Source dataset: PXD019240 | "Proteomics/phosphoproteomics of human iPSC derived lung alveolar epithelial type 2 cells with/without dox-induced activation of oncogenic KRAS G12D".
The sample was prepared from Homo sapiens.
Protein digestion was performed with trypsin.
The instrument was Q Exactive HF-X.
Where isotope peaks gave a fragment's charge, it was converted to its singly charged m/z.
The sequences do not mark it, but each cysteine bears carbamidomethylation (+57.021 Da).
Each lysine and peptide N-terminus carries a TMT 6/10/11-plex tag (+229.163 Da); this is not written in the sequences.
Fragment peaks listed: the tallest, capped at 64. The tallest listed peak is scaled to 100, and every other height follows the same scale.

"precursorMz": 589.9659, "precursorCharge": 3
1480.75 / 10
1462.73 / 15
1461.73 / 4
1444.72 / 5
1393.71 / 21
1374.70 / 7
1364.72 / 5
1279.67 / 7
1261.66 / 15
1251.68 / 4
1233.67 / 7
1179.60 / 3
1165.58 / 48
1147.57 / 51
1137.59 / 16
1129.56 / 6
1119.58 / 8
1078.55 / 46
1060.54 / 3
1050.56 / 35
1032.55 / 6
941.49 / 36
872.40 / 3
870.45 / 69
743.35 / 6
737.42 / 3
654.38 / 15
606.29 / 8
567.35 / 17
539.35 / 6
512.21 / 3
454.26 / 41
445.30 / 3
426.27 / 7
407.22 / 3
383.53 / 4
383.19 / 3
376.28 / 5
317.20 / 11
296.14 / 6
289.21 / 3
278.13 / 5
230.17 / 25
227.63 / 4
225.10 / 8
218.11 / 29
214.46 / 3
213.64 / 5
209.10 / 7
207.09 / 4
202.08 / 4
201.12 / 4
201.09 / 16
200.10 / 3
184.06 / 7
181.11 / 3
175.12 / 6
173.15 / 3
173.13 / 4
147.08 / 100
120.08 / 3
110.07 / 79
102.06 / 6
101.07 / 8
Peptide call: SHISTDAHSLNSAAQ (prob. 99%)
Theoretical neutral mass: 1766.8750 Da; Explained intensity: 80%; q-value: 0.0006; Species: Homo sapiens; Observed mass: 1766.876 Da
Labelled peaks: 147.08 y(1) | 218.11 y(2) | 317.20 b(1) | 454.26 b(2) | 227.63 b(2)++ | 567.35 b(3) | 654.38 b(4) | 870.45 b(6) | 941.49 b(7) | 1078.55 b(8) | 1165.58 b(9) | 200.10 y(2)-H2O | 201.09 y(2)-NH3 | 737.42 b(5)-H2O | 1060.54 b(8)-H2O | 1147.57 b(9)-H2O | 1374.70 b(11)-H2O | 1461.73 b(12)-H2O | 289.21 a(1) | 426.27 a(2) | 539.35 a(3) | 1050.56 a(8) | 1137.59 a(9) | 173.13 internal-IS-CO | 181.11 internal-AH-CO | 201.12 internal-IS | 202.08 internal-NS | 207.09 internal-HS-H2O | 209.10 internal-AH | 225.10 internal-HS | 278.13 internal-AHS-H2O | 296.14 internal-AHS | 101.07 immonium Q | 110.07 immonium H | 230.17 whole tag